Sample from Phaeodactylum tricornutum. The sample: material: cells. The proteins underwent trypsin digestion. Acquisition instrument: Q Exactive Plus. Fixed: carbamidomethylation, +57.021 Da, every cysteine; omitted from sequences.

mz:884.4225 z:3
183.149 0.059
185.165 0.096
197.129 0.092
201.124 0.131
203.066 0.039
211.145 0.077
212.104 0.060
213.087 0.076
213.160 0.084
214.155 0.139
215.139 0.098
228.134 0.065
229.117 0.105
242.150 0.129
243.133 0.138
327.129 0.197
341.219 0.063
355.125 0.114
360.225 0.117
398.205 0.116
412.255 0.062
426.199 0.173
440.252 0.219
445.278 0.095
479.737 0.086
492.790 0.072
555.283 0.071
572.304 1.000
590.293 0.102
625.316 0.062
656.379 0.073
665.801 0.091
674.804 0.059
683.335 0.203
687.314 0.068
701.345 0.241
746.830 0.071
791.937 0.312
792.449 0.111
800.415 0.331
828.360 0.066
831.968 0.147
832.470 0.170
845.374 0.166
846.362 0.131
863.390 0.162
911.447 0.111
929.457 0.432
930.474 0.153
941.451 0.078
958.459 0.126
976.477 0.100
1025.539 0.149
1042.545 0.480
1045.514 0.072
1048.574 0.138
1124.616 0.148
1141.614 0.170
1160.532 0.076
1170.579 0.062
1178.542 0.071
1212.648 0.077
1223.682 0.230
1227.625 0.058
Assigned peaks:
360.225,y3 +NVK
572.304,y5 +PD
701.345,y6 +E
800.415,y7 +V
929.457,y8 +E
1042.545,y9 +L
1141.614,y10 +V
1212.648,y11 +A
242.150,b2 +QI
590.293,b5 +SNF
863.390,b8 +DGT
976.477,b9 +I
1178.542,b11 +SD
555.283,y5-NH3
683.335,y6-H2O
911.447,y8-H2O
426.199,b4-NH3
687.314,b6-H2O
845.374,b8-H2O
846.362,b8-NH3
958.459,b9-H2O
1160.532,b11-H2O
214.155,a2
185.165,int(VL-CO)
197.129,int(TI-H2O)
201.124,int(IS)
203.066,int(SD)
213.087,int(PD)
213.160,int(VL)
215.139,int(TI)
229.117,int(EV)
243.133,int(LE)
327.129,int(PDN)
Best match: QISNFDGTISDCTAVLEVEPDNVK
ID confidence: secure, 99%
Molecular formula: C112H179N29O43S | Mass error: +0.9 ppm | Matched intensity: 63% | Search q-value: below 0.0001 | Source protein: Uncharacterized protein (PTTT1_LOCUS17549, A0A8J9X3T6) | Position in protein: 241-264 | Organism: Phaeodactylum tricornutum | Order not fixed by the main ion series: Q1-I2, S3-F5, D6-T8, S10-D11, C12-T13, P20-D21, N22-K24